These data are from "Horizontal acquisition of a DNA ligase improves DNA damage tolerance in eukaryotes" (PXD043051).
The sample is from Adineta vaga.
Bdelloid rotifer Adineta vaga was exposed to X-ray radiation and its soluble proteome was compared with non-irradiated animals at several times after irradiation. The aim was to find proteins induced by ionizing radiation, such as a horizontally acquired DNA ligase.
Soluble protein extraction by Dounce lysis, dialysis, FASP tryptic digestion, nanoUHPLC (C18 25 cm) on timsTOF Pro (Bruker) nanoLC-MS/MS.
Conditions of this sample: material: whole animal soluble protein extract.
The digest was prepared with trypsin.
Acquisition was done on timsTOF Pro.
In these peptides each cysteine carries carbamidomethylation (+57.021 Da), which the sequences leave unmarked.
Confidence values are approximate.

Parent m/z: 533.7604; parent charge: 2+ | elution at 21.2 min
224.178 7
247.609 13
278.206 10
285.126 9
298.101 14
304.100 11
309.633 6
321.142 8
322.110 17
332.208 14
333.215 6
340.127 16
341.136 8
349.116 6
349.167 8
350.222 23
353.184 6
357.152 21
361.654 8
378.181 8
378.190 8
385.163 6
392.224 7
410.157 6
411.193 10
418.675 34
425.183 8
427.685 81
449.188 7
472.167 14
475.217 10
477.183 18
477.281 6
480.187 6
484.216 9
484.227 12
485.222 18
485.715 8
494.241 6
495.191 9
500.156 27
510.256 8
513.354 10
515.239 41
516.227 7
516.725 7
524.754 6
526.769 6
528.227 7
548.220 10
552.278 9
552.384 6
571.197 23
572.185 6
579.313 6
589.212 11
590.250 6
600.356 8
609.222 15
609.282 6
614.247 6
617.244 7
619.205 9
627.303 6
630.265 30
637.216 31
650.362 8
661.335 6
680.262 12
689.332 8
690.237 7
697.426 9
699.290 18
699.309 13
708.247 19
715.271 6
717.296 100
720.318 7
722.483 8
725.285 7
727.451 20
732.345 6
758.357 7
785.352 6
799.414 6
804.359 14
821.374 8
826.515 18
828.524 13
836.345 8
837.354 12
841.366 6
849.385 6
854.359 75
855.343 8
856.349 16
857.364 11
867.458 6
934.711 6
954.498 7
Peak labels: b3-18 (332.21), int HSD (340.13), b3 (350.22), y3 (378.18), y7-18^2 (418.68), b7^2 (425.18), y7^2 (427.69), y8-18^2 (475.22), int HSDH (477.18), y8^2 (484.23), int SDHC (500.16), y4 (515.24), prec-18^2 (524.75), b5 (552.28), y5 (630.27), b6 (689.33), y6-18 (699.29), y6 (717.30), y7-18 (836.35), y7 (854.36)
Candidates:
1) VLHSDHCAK (secure, 99%)
Chemical formula: C44H71N15O14S
Calculated mass: 1065.5026 Da
Neutral mass: 1065.506 Da
Stretches of unproven order: A8-K9